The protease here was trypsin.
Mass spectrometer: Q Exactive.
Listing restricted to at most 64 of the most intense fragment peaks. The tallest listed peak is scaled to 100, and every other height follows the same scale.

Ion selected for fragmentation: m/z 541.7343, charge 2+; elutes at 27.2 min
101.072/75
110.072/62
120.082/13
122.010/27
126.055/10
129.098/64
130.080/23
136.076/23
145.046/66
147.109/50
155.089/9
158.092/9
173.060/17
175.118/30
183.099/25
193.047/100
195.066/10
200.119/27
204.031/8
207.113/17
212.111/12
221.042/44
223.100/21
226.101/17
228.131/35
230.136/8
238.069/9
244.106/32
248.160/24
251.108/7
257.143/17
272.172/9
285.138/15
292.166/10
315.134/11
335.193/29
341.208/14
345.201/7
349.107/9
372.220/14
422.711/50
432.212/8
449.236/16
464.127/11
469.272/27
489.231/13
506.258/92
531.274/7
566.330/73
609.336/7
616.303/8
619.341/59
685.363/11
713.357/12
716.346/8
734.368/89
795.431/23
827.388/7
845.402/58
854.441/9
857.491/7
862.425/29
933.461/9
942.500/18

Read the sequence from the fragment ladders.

The neutral mass of the precursor (m/z 541.7343, 2+) is 1081.454 Da.

With water plus a proton (19.018) as the starting point, the y ladder from the C-terminus reads:
y2 248.160: +229.142 = maybe K + T; order not shown
y3 335.193: +87.033 = S
y4 449.236: +114.043 = N
y5 506.258: +57.022 = G
y6 619.341: +113.083 = L/I
y7 734.368: +115.027 = D
y8 862.425: +128.057 = Q
y9 933.461: +71.036 = A
Interval from the last y ion to the full peptide (MH+): 149.00 = C(+45.99)

b series | from N-terminus | start H+ (1.007):
b2 221.042: +220.035 = maybe A + C(+45.99); order not shown
b4 464.127: +243.085 = maybe D + Q, or E + N, or G + W; order not shown

Result: C[+45.9877]AQDLGNS(229.142 Da), incomplete where a mass is shown. Each L may be isoleucine.

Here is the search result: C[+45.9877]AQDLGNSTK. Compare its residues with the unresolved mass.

229.142 = TK (calculated 229.143)
The peptide's calculated mass is 1081.453 Da.

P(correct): 99%
Peak annotations:
m/z 193.05: a2
m/z 506.26: y5
m/z 734.37: y7
m/z 101.07: Q immonium
m/z 619.34: y6
m/z 845.40: y8-NH3
m/z 422.71: y8-H2O++
m/z 221.04: b2
m/z 862.43: y8
m/z 335.19: y3
m/z 122.01: a1
m/z 248.16: y2
m/z 449.24: y4
m/z 489.23: y5-NH3
m/z 464.13: b4
m/z 933.46: y9
m/z 432.21: y4-NH3